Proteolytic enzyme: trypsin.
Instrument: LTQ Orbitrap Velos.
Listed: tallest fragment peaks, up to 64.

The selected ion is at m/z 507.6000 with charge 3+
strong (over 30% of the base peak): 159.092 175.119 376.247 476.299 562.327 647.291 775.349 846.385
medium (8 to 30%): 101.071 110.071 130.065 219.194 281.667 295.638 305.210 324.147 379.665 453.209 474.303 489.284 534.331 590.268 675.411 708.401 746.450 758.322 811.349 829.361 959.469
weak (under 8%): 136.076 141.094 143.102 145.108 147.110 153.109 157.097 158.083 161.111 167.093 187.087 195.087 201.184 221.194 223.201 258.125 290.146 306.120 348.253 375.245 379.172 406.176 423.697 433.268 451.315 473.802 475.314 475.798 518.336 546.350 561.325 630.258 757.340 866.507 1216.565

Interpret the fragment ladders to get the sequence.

Since the precursor at m/z 507.6000 has charge 3+, its neutral mass is 1519.778 Da.

Start at 19.018 (water plus a proton) and follow the y series from the C-terminus:
y1 175.119: +156.101 = R
y2 290.146: +115.027 = D
y3 453.209: +163.063 = Y
y4 590.268: +137.059 = H
y5 647.291: +57.023 = G
y6 775.349: +128.058 = Q
y7 846.385: +71.036 = A
y8 959.469: +113.084 = L/I
From the final y ion to the whole peptide (MH+): 561.32 = a gap consistent with A + W, or E + Q, after taking off the terminal +304.21

b series, N-terminal residue first, counted from a proton (1.007):
b1 376.247: +375.240 = A with the terminal +304.21
b2 562.327: +186.080 = W
b3 675.411: +113.084 = L/I
b4 746.450: +71.039 = A

Sequence matched: (itraq8)-AWIAQGHYDR (theoretical mass 1519.784 Da). These steps cannot tell L from I.

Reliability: 0.99
Assignments: 101.07: Imm-Q, 110.07: Imm-H, 136.08: Imm-Y, 159.09: Imm-W, 167.09: internal-GH-CO, 175.12: y(1), 195.09: internal-GH, 290.15: y(2), 295.64: y(4)++, 305.21: tag ion, 324.15: y(5)++, 348.25: a(1), 376.25: b(1), 379.17: y(6)-H2O++, 379.67: y(6)-NH3++, 423.70: y(7)++, 453.21: y(3), 534.33: a(2), 562.33: b(2), 590.27: y(4), 630.26: y(5)-NH3, 647.29: y(5), 675.41: b(3), 746.45: b(4), 757.34: y(6)-H2O, 758.32: y(6)-NH3, 775.35: y(6), 829.36: y(7)-NH3, 846.39: y(7), 959.47: y(8)